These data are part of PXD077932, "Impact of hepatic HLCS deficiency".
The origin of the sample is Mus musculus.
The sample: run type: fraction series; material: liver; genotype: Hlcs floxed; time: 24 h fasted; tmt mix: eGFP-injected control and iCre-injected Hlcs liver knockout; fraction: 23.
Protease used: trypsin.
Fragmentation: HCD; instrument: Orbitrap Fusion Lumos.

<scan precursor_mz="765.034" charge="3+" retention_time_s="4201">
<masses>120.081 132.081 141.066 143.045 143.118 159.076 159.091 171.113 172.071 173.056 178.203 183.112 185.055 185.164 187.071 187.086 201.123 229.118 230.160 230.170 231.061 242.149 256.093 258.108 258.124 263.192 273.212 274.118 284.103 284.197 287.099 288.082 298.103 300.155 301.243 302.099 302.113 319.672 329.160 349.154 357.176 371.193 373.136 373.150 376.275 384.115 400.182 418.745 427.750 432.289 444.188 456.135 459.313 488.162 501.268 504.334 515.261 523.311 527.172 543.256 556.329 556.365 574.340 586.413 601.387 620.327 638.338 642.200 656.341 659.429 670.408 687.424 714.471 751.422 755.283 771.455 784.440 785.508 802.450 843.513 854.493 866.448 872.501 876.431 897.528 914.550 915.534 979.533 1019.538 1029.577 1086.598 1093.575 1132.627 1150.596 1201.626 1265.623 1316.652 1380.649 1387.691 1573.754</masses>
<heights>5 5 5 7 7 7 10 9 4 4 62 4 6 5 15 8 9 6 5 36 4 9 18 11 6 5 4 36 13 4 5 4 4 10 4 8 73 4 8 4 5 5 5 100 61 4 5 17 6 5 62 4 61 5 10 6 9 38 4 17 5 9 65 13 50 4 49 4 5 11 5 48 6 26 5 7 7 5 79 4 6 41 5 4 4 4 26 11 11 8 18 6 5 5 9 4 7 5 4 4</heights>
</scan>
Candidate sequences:
1) DWAAVLGEADDGNLDLDM(+15.99)K(+229.16), 99%
PTMs: oxidation on M18 and a TMT 6/10/11-plex tag on K19 | Formula: C95[13C]4H154N23[15N]O36S | Calculated mass: 2292.0783 Da | Explained intensity: 69% | Cleavages seen: 15 of 18 | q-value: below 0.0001 | Protein match: Melanoma inhibitory activity protein 2 (Mia2, Q91ZV0) | Observed mass: 2292.080 Da
Explained peaks:
mz,ion
376.275,y1 +K(+229.16)
523.311,y2 +M(+15.99)
638.338,y3 +D
319.672,y3 2+
751.422,y4 +L
866.448,y5 +D
979.533,y6 +L
1093.575,y7 +N
1150.596,y8 +G
1265.623,y9 +D
1380.649,y10 +D
302.113,b2 +DW
373.150,b3 +A
444.188,b4 +A
543.256,b5 +V
656.341,b6 +L
459.313,y2-CH4SO
574.340,y3-CH4SO
620.327,y3-H2O
687.424,y4-CH4SO
802.450,y5-CH4SO
915.534,y6-CH4SO
1029.577,y7-CH4SO
1086.598,y8-CH4SO
1201.626,y9-CH4SO
1316.652,y10-CH4SO
1387.691,y11-CH4SO
1573.754,y13-CH4SO
284.103,b2-H2O
274.118,a2
515.261,a5
242.149,internal-AAV
258.108,internal-GEA
284.197,internal-AVL
287.099,internal-DGN
288.082,internal-DDG
300.155,internal-LGE
302.099,internal-ADD
329.160,internal-WAA
371.193,internal-LGEA
373.136,internal-GEAD
400.182,internal-DGNL
159.091,immonium W
230.170,tag ion